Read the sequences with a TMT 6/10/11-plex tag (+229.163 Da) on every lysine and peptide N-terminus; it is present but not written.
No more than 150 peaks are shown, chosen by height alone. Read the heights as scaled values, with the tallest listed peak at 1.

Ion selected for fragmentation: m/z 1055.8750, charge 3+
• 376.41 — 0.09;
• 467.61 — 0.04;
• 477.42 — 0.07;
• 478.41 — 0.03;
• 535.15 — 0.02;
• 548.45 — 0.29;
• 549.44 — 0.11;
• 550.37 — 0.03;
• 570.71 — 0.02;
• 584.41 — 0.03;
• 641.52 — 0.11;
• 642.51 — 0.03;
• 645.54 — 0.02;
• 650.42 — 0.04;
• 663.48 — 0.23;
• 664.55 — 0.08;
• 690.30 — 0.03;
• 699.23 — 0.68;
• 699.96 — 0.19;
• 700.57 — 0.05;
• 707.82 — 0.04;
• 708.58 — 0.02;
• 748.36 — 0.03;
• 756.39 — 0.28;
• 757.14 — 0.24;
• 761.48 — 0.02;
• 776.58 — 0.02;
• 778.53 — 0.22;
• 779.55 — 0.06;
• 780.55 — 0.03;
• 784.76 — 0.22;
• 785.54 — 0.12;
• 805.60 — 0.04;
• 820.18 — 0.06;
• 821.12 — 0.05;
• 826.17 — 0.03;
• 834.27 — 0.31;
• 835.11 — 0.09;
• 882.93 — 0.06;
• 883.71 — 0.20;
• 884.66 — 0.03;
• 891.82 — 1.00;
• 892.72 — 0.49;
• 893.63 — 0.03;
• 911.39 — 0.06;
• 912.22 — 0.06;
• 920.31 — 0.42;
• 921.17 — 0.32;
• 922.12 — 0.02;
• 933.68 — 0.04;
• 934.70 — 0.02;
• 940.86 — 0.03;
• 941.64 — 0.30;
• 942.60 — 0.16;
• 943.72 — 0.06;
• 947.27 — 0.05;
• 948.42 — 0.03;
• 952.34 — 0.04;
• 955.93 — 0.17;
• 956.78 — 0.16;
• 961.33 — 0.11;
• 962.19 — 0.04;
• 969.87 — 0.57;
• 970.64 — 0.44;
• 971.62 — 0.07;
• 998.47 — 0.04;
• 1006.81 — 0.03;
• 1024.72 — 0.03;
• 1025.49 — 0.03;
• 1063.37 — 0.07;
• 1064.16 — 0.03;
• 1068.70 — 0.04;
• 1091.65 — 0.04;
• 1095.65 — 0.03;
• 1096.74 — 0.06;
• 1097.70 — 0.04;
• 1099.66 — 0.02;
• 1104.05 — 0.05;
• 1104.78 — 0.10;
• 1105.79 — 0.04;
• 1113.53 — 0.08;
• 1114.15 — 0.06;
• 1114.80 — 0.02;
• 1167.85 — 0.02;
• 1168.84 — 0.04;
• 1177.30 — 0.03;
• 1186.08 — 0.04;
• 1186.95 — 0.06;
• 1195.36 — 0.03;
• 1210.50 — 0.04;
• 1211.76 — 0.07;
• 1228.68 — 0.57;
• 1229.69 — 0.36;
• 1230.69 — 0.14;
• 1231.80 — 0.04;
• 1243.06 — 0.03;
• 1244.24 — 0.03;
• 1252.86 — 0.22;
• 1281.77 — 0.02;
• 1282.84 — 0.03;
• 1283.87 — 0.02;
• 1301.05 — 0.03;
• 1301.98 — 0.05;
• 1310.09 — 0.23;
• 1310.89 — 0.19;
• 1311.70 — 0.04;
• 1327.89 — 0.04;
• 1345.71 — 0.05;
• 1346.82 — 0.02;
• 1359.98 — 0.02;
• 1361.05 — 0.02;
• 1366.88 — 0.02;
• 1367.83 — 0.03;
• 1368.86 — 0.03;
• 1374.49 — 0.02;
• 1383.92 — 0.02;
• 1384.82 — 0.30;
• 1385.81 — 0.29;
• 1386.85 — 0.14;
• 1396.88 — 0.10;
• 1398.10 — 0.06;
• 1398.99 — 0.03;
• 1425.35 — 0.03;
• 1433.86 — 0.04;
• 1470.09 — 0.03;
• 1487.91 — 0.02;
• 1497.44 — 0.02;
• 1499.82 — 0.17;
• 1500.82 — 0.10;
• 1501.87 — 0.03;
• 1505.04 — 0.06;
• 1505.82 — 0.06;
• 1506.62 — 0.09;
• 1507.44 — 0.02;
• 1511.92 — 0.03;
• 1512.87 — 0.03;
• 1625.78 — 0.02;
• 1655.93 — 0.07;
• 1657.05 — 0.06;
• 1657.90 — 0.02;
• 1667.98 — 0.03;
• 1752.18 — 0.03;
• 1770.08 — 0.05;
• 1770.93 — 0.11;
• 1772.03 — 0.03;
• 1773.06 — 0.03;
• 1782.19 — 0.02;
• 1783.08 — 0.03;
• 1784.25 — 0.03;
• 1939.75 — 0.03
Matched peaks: 376.41 y1, 477.42 y2, 548.45 y3, 663.48 y4, 778.53 y5, 941.64 y6, 1228.68 y8, 1384.82 y10, 1499.82 y11, 1655.93 y13, 955.93 y21^3, 805.60 b3, 933.68 b4, 1096.74 b5, 1167.85 b6, 1281.77 b7, 641.52 b7^2, 1396.88 b8, 699.23 b8^2, 756.39 b9^2, 784.76 b10^2, 834.27 b11^2, 891.82 b12^2, 920.31 b13^2, 969.87 b14^2, 1113.53 b16^2, 1310.09 b19^2, 761.48 y5-17, 478.41 y2 M+1, 549.44 y3 M+1, 779.55 y5 M+1, 934.70 b4 M+1, 942.60 y6 M+1, 1097.70 b5 M+1, 1229.69 y8 M+1, 1385.81 y10 M+1, 1500.82 y11 M+1, 1657.05 y13 M+1
Call: AFKQYANDNGVDGVWTYDDATK (confidence 99%)
Explained intensity: 54%
Bond coverage: 19 of 21
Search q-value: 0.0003
From protein: Immunoglobulin G-binding protein G (spg, P06654)
Position in protein: 325-346
Organism: Streptococcus sp.
Order not shown by the fragments: F2-K3, W15-T16

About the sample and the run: The sample was sourced from Homo sapiens. Sample details: extract: KDM4C chromatin immunoprecipitation (RIME). For digestion, trypsin was used. Fragment spectra were generated by CID and measured on LTQ Orbitrap Velos. Low-resolution MS/MS; allow 0.5 m/z on fragment masses.